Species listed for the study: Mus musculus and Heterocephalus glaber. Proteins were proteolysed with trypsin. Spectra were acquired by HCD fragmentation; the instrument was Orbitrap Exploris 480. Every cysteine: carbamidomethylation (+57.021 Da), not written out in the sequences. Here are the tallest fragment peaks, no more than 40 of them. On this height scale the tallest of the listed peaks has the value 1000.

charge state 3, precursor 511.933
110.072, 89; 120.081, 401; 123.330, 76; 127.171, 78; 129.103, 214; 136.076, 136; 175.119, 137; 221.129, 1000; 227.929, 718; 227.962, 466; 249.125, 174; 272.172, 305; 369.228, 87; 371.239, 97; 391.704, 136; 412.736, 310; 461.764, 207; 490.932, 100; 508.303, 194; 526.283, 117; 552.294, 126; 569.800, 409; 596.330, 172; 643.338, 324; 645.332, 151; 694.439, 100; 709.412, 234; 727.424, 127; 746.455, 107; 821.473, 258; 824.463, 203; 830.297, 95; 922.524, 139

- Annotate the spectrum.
  175.119 → y1 +R
272.172 → y2 +P
371.239 → y3 +V
508.303 → y4 +H
821.473 → y8
922.524 → y9 +T
461.764 → y9(2+)
526.283 → y10(2+) +E
569.800 → y11(2+) +S
643.338 → y12(2+) +F
249.125 → b2 +TF
221.129 → a2
110.072 → immonium H
120.081 → immonium F

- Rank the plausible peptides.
  TFFSETGAGKHVPR
Certainty: firm, 99%

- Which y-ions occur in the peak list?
  y1, y2, y3, y4, y8, y9, y10, y11 and y12.

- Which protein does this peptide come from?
  Tubulin alpha-1A chain (Tuba1a, P68369, Mus musculus), residues 51 to 64; the same sequence is also encoded elsewhere (other genes: 17).